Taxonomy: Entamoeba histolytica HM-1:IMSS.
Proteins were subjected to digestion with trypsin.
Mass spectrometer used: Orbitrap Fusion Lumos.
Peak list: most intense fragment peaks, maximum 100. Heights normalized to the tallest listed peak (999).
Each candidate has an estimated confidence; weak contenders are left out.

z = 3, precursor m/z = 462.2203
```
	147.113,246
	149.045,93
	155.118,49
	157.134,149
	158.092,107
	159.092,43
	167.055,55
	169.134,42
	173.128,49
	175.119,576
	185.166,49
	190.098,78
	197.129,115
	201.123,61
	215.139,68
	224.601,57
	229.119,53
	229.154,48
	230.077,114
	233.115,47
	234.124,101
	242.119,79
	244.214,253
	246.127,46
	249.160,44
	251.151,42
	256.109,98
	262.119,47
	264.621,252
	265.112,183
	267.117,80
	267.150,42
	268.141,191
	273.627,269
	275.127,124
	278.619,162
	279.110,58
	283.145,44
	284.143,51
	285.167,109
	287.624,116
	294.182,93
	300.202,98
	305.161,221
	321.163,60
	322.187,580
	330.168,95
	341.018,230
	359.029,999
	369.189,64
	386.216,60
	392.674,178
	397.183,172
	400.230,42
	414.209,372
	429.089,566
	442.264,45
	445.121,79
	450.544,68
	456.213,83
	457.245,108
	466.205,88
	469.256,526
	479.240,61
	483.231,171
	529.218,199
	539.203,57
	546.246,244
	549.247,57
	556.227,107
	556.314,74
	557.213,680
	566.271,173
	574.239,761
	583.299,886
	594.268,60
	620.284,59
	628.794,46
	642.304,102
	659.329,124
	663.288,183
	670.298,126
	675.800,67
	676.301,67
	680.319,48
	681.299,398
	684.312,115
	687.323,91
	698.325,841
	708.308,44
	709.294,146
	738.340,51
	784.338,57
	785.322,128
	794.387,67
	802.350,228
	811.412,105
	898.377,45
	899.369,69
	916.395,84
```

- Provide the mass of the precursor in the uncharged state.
  Neutral mass: 1383.639 Da; formula: (m/z − 1.00728) × 3.

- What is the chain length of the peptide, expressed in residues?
  It has 10 residues.

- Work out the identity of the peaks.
  175.119 [y(1) +R] | 322.187 [y(2) +F] | 469.256 [y(3) +F] | 583.299 [y(4) +N] | 698.325 [y(5) +D] | 811.412 [y(6) +L] | 628.794 [y(9)^2+ +REC[Carbamidomethyl]] | 285.167 [b(2) +QR] | 414.209 [b(3) +E] | 574.239 [b(4) +C[Carbamidomethyl]] | 287.624 [b(4)^2+] | 687.323 [b(5) +L] | 802.350 [b(6) +D] | 916.395 [b(7) +N] | 158.092 [y(1)-NH3] | 305.161 [y(2)-NH3] | 566.271 [y(4)-NH3] | 680.319 [y(5)-H2O] | 681.299 [y(5)-NH3] | 794.387 [y(6)-NH3] | 620.284 [y(9)-NH3^2+] | 268.141 [b(2)-NH3] | 397.183 [b(3)-NH3] | 556.227 [b(4)-H2O] | 557.213 [b(4)-NH3] | 278.619 [b(4)-H2O^2+] | 279.110 [b(4)-NH3^2+] | 670.298 [b(5)-NH3] | 784.338 [b(6)-H2O] | 785.322 [b(6)-NH3] | 392.674 [b(6)-H2O^2+] | 898.377 [b(7)-H2O] | 899.369 [b(7)-NH3] | 386.216 [a(3)] | 546.246 [a(4)] | 659.329 [a(5)] | 456.213 [precursor-H2O^3+] | 201.123 [int(LD-CO)] | 229.119 [int(LD)] | 230.077 [int(DN)] | 234.124 [int(NF-CO)] | 262.119 [int(NF)]

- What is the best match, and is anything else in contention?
  QREC[Carbamidomethyl]LDNFFR [very high, 99%]

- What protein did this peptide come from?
  Inositol-3-phosphate synthase (EHI_070720, C4M5S9), residues 478 to 487 (not unique: other genes encoding it, 1).

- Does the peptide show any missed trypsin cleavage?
  Yes, 1; the enzyme did not cut after R2.

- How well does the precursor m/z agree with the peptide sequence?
  Error +2.7 ppm vs. calculated m/z 462.2191.

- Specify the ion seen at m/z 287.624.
  m/z: 287.624 | Ion: b(4)^2+ | Description: the first 4 residues (QREC), charge 2+